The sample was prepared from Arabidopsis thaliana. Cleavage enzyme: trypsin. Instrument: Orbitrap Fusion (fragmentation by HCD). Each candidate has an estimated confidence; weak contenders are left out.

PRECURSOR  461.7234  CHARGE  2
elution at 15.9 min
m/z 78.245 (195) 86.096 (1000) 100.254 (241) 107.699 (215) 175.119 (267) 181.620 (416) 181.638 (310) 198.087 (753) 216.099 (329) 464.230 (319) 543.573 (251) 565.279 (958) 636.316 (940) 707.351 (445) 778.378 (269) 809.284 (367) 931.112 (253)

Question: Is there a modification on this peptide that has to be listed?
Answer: No.

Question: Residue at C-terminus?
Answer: Arginine, written R.

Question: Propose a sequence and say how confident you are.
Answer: GSAAATASMR
Posterior probability: 99%

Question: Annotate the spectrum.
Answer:
- y1, 175.12
- y4, 464.23
- y5, 565.28
- y6, 636.32
- y7, 707.35
- b3, 216.10
- b3-H2O, 198.09

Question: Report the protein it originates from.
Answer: Protein transport protein Sec61 subunit beta (At2g45070, P38389), residues 10 to 19 (not unique: other genes encoding it, 4).

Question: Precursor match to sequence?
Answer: Theoretical m/z = 461.7242, thus error = -1.7 ppm.